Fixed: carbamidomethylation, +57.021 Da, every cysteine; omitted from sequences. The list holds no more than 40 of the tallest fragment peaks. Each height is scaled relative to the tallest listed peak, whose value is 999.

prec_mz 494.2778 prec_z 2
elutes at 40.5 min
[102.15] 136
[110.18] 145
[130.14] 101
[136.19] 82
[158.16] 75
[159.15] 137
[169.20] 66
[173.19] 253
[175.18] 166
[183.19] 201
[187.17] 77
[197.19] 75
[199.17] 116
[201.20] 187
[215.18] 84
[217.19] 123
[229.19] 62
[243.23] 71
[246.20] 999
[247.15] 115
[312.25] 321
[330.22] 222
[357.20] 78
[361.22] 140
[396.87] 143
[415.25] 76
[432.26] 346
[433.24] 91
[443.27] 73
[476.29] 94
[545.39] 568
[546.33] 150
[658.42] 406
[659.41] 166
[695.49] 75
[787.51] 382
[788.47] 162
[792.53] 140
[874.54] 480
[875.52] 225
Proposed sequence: LSELLADAR (near certain, 99%)
Modifications: none
Monoisotopic mass: 986.5397 Da
Precursor mass error: +1.4 ppm
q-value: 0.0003
Protein: Uncharacterized protein (Tb11.47.0024, Q387C7)
Protein positions: 767-775
Species: Trypanosoma brucei
Neutral mass: 986.541 Da
Annotation: 246.20 = y2, 545.39 = y5, 874.54 = y8, 658.42 = y6, 787.51 = y7, 432.26 = y4, 312.25 = b3-H2O, 173.19 = a2, 875.52 = y8 iso1, 330.22 = b3, 183.19 = b2-H2O, 201.20 = b2, 175.18 = y1, 659.41 = y6 iso1, 788.47 = y7 iso1, 546.33 = y5 iso1, 361.22 = y3, 433.24 = y4 iso1, 158.16 = y1-NH3, 443.27 = b4, 229.19 = y2-NH3

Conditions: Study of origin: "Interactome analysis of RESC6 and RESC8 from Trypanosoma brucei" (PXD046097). Source organism: Trypanosoma brucei. The sample: strain: procyclic form 29-13; material: mitochondrial extract; extract: streptavidin pulldown of biotinylated proteins; genotype: RESC6-TurboID, RESC14 RNAi. Protein cleavage by trypsin. MS/MS on Orbitrap Fusion Lumos, fragmentation by HCD. Fragment masses are of low resolution, good to about 0.5 m/z.